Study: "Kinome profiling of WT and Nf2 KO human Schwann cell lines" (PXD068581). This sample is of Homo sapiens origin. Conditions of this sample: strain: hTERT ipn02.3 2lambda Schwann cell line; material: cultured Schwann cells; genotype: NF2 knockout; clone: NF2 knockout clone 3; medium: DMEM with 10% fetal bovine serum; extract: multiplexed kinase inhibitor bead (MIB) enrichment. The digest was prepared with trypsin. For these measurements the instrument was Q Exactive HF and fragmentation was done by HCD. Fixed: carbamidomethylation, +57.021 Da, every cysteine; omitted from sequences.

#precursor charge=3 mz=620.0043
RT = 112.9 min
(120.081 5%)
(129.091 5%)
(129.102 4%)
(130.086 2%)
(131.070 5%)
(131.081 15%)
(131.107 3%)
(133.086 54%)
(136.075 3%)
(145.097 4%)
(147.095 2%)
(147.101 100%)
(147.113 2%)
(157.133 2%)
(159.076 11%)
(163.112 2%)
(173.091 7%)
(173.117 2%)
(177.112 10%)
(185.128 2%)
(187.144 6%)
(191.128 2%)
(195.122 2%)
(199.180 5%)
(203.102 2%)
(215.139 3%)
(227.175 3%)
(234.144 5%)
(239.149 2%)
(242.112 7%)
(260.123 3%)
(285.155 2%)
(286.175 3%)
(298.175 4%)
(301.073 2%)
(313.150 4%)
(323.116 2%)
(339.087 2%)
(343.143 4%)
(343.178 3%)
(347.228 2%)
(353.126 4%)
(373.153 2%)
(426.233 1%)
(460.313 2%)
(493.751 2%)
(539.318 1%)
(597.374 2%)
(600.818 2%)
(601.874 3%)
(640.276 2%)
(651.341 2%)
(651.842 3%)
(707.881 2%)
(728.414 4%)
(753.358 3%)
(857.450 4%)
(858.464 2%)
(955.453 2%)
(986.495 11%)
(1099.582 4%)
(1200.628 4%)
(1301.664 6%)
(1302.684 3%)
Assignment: SATALLTTIEEMHLLSK
Reliability: firm, 99%
Modifications: none | Mass error: -0.4 ppm | Share of listed intensity explained: 29% | Backbone bonds with an ion: 14 of 16
Marked peaks: 147.113 -> y1 +K, 234.144 -> y2 +S, 347.228 -> y3 +L, 460.313 -> y4 +L, 597.374 -> y5 +H, 728.414 -> y6 +M, 857.450 -> y7 +E, 986.495 -> y8 +E, 493.751 -> y8^2+, 1099.582 -> y9 +I, 1200.628 -> y10 +T, 600.818 -> y10^2+, 1301.664 -> y11 +T, 651.341 -> y11^2+, 707.881 -> y12^2+ +L, 159.076 -> b2 +SA, 260.123 -> b3 +T, 129.102 -> y1-H2O, 130.086 -> y1-NH3, 242.112 -> b3-H2O, 313.150 -> b4-H2O, 426.233 -> b5-H2O, 539.318 -> b6-H2O, 131.081 -> a2, 286.175 -> internal-TAL, 651.842 -> y11^2+ M+1